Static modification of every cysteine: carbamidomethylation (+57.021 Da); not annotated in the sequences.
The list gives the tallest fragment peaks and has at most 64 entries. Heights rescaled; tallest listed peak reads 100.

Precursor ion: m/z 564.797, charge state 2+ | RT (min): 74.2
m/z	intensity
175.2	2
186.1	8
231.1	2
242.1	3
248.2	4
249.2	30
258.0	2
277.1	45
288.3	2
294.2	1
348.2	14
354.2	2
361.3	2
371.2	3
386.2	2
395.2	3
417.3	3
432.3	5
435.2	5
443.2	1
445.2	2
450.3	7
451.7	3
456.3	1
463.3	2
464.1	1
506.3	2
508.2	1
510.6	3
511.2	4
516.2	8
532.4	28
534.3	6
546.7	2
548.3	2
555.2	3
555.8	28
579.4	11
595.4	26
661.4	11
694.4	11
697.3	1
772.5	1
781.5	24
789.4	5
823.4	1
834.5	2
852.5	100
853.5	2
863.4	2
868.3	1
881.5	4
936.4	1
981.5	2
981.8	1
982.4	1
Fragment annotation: y2 (248.2); y3 (361.3); y4 (432.3); y5 (595.4); y6 (694.4); y7 (781.5); y8 (852.5); y9 (981.5); b2 (277.1); b3 (348.2); b4 (435.2); b5 (534.3); b8 (881.5); b4-H2O (417.3); b5-H2O (516.2); a2 (249.2); p-H2O++ (555.8)
Call: FEASVYALTK
Assignment confidence: 0.99
Also possible: none close
Modifications: none | Intensity explained: 70% | Source protein: Elongation factor Tu (AB1Y20_009925, A0AB34K1T4) | Protein positions: 361-370 | Protein's organism: Prymnesium parvum | Residues the ladder does not order: T9-K10

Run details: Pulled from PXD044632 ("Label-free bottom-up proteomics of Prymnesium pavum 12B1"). Material from Prymnesium parvum was analysed. Sample conditions: strain: 12B1; material: lyophilized cell pellet; extract: tryptic peptides (urea/SDS lysate). Enzymatic digestion was performed using trypsin. Instrument: Orbitrap Fusion (fragmentation by CID). Expect fragment mass errors of up to 0.5 m/z.